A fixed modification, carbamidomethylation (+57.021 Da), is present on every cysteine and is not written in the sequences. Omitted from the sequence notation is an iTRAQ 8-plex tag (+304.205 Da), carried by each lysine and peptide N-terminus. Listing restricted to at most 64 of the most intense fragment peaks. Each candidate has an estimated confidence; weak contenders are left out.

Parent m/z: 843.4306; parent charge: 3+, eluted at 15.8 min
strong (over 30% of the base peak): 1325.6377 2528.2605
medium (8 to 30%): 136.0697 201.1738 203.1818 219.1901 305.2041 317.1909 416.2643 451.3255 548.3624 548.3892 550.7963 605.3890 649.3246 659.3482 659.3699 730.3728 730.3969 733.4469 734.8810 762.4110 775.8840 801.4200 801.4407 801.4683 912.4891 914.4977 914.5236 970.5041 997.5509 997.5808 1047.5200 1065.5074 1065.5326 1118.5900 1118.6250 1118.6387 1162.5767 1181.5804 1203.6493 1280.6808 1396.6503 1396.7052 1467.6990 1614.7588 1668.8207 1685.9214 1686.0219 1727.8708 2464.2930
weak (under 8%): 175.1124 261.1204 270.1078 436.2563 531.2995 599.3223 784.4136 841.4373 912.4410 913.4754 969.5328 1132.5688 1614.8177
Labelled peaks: y3 +AAR (317.19) | y4 +V (416.26) | y6 +QD (659.35) | y7 +A (730.37) | y8 +A (801.42) | y9 +L (914.50) | y11 +AM[Oxidation] (1132.57) | y15 2+ (775.88) | b4 (762.41) | b7 +ESS (1065.51) | b8 +P (1162.58) | b9 +Y (1325.64) | b10 +A (1396.65) | b11 +A (1467.70) | b12 +M[Oxidation] (1614.76) | b7-H2O (1047.52)
Interpretation: ADRDESSPYAAM[Oxidation]LAAQDVAAR [very high]
Elemental formula: C98[13C]7H170N31[15N]O38S
Calculated mass: 2527.2280 Da
Error: +16.6 ppm
Intensity explained: 28%
Bonds covered: 13 of 20
Observed mass: 2527.270 Da
Order not fixed by the main ion series: A1-D4, E5-S6, Q16-D17, A19-R21

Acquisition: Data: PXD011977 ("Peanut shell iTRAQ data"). Source organism: Arachis hypogaea. Recorded for this sample: run type: fraction series; material: shell; extract: high-pH reversed-phase peptide fraction; itraq channels: mixed treatment conditions. Digestion protease: trypsin. The measurements were made on TripleTOF 5600.